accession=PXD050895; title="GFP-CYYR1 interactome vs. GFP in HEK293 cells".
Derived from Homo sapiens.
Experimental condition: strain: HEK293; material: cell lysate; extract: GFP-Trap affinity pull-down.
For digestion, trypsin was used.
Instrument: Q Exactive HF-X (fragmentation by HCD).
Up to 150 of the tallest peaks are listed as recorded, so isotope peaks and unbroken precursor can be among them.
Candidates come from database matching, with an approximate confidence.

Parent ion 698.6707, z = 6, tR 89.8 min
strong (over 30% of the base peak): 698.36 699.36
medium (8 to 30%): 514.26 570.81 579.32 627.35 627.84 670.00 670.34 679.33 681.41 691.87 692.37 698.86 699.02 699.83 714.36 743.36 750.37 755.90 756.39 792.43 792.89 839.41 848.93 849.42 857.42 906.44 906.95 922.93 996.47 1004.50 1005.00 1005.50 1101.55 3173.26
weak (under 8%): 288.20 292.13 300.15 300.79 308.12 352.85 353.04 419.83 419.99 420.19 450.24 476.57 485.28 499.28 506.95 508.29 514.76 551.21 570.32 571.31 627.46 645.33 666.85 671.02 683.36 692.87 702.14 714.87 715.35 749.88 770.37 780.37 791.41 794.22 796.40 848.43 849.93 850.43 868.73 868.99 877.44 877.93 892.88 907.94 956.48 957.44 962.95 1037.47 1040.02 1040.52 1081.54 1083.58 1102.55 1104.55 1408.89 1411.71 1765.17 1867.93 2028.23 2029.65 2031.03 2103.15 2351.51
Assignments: 308.12 is b3, 514.26 is y8++, 514.76 is y8++ M+1, 551.21 is b5, 570.81 is y9++, 571.31 is y9++ M+1, 627.35 is y10++, 670.00 is y17+++, 670.34 is y17+++ M+1, 683.36 is y11-NH3++, 691.87 is y11++, 692.37 is y11++ M+1, 755.90 is y12++, 791.41 is y13++, 848.93 is y14++, 849.42 is y14++ M+1, 849.93 is y14++ M+2, 850.43 is y14++ M+3, 906.44 is y15++, 906.95 is y15++ M+1, 1004.50 is y17++, 1005.00 is y17++ M+1, 1005.50 is y17++ M+2, 1040.02 is y18++, 1040.52 is y18++ M+1
Best match: SGYQDMPEYENFRHLLQAPVDDAQEILHSRFPMPR
Assignment confidence: probable
Alternatives: n/a
Formula: C185H276N52O56S2 | Error: +0.4 ppm | Explained intensity: 30% | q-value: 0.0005 | Protein match: Protein transport protein Sec23A (SEC23A, Q15436) | Organism: Homo sapiens | Neutral mass: 4185.981 Da | Order not fixed by the main ion series: S1-Y3, Q4-D5, M6-Q17, P19-V20, H28-R35